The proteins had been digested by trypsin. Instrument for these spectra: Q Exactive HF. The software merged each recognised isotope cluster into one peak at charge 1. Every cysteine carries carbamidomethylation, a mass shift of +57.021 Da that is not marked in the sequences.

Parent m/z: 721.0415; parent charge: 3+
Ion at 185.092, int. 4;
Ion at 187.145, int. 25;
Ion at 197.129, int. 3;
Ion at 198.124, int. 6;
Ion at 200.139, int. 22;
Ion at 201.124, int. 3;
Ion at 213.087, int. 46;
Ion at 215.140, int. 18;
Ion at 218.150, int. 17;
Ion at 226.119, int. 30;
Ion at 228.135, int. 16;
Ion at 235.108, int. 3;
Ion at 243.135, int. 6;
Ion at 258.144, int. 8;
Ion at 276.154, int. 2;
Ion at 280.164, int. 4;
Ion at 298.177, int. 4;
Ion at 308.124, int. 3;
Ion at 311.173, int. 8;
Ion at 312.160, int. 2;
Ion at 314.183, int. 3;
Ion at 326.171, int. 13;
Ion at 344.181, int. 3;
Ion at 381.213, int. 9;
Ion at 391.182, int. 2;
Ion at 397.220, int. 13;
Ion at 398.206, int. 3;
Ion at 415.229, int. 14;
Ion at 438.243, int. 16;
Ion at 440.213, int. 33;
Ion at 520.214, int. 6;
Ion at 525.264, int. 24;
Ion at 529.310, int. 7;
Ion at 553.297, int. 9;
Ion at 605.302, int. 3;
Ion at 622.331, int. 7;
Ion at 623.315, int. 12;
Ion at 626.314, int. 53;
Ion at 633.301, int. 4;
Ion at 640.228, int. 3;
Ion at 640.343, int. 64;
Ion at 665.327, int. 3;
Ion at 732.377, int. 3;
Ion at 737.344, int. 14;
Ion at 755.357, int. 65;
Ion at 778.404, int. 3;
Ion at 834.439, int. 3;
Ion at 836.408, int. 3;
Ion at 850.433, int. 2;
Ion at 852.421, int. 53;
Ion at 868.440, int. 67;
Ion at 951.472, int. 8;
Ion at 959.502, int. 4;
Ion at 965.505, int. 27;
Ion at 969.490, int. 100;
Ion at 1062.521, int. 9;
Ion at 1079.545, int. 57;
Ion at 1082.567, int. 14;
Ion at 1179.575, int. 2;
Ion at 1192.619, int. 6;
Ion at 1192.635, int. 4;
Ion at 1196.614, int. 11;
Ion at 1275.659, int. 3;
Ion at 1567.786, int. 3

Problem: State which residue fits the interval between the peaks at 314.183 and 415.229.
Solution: The difference is 101.046, which corresponds to threonine (T), residue mass 101.048.

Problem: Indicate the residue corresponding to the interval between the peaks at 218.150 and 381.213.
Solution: The separation is 163.063, consistent with tyrosine (Y) at residue mass 163.063.

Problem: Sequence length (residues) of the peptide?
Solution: Number of residues: 20.

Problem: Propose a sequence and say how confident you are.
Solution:
- KANTPQPDINITLETSGYAK (confidence 0.99)

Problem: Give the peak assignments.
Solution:
  185.092 internal-PD-CO
  187.145 internal-IT-CO
  197.129 internal-IT-H2O
  198.124 internal-PQ-CO
  200.139 b2
  201.124 y2-NH3
  213.087 internal-PD
  215.140 internal-IT
  218.150 y2
  226.119 internal-PQ
  228.135 internal-IN
  235.108 internal-YA
  243.135 internal-LE
  308.124 internal-SGY
  312.160 b6-NH3 2+
  314.183 b3
  326.171 internal-PDI
  344.181 internal-TLE
  381.213 y3
  397.220 b4-H2O
  398.206 b4-NH3
  415.229 b4
  440.213 internal-PDIN
  525.264 y5
  553.297 internal-PDINI
  622.331 b6-H2O
  623.315 b6-NH3
  626.314 y6
  640.343 b6
  665.327 internal-PQPDIN
  737.344 y7-H2O
  755.357 y7
  850.433 y8-H2O
  852.421 b8
  868.440 y8
  951.472 y9-H2O
  965.505 b9
  969.490 y9
  1062.521 b10-NH3
  1079.545 b10
  1082.567 y10
  1192.635 b11
  1196.614 y11
  1275.659 b12-H2O